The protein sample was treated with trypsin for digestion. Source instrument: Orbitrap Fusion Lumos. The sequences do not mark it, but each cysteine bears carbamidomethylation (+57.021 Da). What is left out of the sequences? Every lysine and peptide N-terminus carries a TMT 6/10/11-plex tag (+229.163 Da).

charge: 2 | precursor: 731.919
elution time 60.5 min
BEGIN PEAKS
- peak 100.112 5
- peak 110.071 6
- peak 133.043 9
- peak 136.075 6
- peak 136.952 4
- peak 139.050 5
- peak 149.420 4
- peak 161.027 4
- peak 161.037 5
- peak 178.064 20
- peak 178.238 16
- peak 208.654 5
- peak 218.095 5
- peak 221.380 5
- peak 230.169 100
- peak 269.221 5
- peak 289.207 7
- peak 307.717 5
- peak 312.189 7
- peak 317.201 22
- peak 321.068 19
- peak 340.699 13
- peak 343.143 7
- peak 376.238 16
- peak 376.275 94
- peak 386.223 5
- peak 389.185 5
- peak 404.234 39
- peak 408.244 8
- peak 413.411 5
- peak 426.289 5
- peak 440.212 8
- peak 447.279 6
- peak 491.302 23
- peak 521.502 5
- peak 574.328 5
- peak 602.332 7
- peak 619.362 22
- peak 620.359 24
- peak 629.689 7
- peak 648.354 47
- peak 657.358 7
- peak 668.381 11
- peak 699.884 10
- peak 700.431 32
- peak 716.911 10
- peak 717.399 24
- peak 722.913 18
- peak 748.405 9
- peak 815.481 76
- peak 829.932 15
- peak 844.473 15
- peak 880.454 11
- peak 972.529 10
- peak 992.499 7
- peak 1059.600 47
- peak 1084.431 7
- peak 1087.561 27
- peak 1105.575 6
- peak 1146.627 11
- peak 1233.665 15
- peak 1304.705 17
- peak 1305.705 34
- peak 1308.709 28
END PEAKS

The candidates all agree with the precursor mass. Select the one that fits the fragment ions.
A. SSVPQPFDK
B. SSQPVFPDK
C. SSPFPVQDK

Option C, SSPFPVQDK.

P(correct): 99%
Identified fragments:
| m/z | ion |
|---|---|
| 376.275 | y_1 |
| 491.302 | y_2 |
| 619.362 | y_3 |
| 815.481 | y_5 |
| 408.244 | y_5²⁺ |
| 1059.600 | y_7 |
| 1146.627 | y_8 |
| 317.201 | b_1 |
| 404.234 | b_2 |
| 648.354 | b_4 |
| 844.473 | b_6 |
| 972.529 | b_7 |
| 1087.561 | b_8 |
| 602.332 | y_3-NH3 |
| 386.223 | b_2-H2O |
| 289.207 | a_1 |
| 376.238 | a_2 |
| 620.359 | a_4 |
| 722.913 | p-H2O²⁺ |
| 440.212 | int PVQD |
| 230.169 | whole tag |